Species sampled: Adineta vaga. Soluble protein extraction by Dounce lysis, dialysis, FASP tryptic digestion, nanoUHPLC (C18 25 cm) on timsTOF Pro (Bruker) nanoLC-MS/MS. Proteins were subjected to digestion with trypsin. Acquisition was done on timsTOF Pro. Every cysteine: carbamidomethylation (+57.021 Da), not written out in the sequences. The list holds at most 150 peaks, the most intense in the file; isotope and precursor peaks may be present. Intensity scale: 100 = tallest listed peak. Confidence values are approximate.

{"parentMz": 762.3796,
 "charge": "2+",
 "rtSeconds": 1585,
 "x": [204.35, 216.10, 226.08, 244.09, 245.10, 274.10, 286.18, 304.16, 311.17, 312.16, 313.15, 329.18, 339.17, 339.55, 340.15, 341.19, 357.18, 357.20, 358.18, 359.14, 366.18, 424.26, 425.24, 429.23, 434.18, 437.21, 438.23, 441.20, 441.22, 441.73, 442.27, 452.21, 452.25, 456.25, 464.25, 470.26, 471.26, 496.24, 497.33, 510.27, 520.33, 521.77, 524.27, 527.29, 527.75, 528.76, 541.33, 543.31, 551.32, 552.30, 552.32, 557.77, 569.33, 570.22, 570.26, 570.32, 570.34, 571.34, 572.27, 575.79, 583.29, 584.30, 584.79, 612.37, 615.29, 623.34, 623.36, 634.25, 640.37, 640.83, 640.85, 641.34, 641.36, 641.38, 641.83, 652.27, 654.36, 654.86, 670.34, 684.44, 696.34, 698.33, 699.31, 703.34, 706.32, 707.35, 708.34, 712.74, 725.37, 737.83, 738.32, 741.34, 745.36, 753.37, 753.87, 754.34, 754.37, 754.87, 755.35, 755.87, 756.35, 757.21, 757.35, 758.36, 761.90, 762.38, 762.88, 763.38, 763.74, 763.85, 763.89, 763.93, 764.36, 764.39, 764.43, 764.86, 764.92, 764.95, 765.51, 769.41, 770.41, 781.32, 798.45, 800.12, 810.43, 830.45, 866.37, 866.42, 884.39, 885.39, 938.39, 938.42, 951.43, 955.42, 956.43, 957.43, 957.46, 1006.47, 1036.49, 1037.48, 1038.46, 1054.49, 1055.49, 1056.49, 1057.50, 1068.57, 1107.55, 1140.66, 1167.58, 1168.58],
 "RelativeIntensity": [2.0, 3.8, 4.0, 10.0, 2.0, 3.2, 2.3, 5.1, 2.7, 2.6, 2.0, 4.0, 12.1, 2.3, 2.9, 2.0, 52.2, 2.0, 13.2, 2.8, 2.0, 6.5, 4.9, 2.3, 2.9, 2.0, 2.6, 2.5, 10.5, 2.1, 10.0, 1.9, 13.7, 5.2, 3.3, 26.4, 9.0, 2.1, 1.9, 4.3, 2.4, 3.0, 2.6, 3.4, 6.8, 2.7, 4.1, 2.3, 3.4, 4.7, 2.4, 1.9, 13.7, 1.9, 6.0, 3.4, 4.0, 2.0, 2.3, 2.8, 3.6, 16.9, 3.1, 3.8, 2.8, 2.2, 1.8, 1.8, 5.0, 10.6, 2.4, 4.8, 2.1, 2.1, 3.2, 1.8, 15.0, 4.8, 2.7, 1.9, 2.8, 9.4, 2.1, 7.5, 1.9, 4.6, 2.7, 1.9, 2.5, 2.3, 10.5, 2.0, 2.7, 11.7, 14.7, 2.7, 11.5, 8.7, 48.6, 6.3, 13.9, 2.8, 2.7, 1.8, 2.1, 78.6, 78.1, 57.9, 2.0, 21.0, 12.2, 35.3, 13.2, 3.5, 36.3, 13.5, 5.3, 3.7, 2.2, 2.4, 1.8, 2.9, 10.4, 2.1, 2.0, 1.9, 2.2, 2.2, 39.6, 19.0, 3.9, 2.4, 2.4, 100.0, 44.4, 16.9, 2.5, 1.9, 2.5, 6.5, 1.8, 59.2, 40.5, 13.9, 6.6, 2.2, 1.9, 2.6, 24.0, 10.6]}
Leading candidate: ENLLVAEGQEHER
Confidence: 99%
PTMs: none | Monoisotopic mass: 1522.7376 Da | Cleavages seen: 10 of 12 | Order not fixed by the main ion series: E1-N2, E12-R13
Fragment matches: 304.16 y2, 441.22 y3, 570.26 y4, 698.33 y5, 755.35 y6, 884.39 y7, 955.42 y8, 1054.49 y9, 527.75 y9^2+, 1167.58 y10, 584.30 y10^2+, 640.83 y11^2+, 244.09 b2, 357.18 b3, 470.26 b4, 569.33 b5, 640.37 b6, 769.41 b7, 738.32 y6-NH3, 866.37 y7-H2O, 434.18 y7-NH3^2+, 938.39 y8-NH3, 1036.49 y9-H2O, 1037.48 y9-NH3, 575.79 y10-NH3^2+, 226.08 b2-H2O, 339.17 b3-H2O, 340.15 b3-NH3, 452.25 b4-H2O, 551.32 b5-H2O, 552.30 b5-NH3, 623.34 b6-NH3, 329.18 a3, 442.27 a4, 541.33 a5, 612.37 a6, 753.37 parent-H2O^2+, 753.87 parent-NH3^2+, 762.38 parent^2+, 245.10 b2 isotope, 358.18 b3 isotope, 471.26 b4 isotope, 552.32 b5-H2O isotope, 641.34 y11^2+ isotope, 754.37 parent-NH3^2+ isotope, 754.87 parent-NH3^2+ 2nd isotope, 756.35 y6 isotope, 757.35 y6 2nd isotope, 758.36 y6 3rd isotope, 762.88 parent^2+ isotope, 763.38 parent^2+ 2nd isotope, 770.41 b7 isotope, 885.39 y7 isotope, 956.43 y8 isotope, 957.43 y8 2nd isotope, 1055.49 y9 isotope, 1056.49 y9 2nd isotope, 1057.50 y9 3rd isotope, 1168.58 y10 isotope